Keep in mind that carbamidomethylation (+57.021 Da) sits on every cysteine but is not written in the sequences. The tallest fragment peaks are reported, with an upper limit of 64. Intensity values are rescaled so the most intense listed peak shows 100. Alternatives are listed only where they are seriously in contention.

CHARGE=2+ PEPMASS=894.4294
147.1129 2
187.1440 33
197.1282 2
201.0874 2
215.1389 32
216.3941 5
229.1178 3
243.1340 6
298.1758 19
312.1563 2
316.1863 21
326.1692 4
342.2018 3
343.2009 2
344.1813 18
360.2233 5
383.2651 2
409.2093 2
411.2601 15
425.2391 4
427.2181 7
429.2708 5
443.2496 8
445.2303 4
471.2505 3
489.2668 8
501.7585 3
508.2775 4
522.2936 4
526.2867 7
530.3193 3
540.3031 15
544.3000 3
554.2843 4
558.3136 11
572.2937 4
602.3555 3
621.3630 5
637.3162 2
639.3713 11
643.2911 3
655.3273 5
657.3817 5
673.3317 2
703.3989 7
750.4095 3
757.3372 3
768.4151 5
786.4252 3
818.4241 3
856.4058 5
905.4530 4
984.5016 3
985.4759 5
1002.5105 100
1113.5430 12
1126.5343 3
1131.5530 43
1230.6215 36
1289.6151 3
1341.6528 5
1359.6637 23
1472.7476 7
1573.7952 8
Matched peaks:
y1 147.1129
b2 201.0874
y3-NH3 298.1758
y10 1126.5343
y11 1289.6151
Shortlist:
#1 EAVQAYSEFLM[Oxidation]TSAPK (low, 55%)
Looks chimeric with: TITLEVEPSDTIENVK [z=2] - b2 215.1389, b3 316.1863, y3 360.2233, b4 429.2708, y4 489.2668, b5 558.3136, b6 657.3817, y6 703.3989, b7 786.4252, y7 818.4241, y8 905.4530, y9 1002.5105, y10 1131.5530, y11 1230.6215, y12 1359.6637, y13 1472.7476, y14 1573.7952

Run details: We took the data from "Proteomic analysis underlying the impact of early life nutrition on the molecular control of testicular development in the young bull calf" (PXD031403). Sample from Bos taurus. Sample details: material: testes parenchyma. Enzymatic digestion was performed using trypsin. Instrument: Q Exactive (fragmentation by HCD).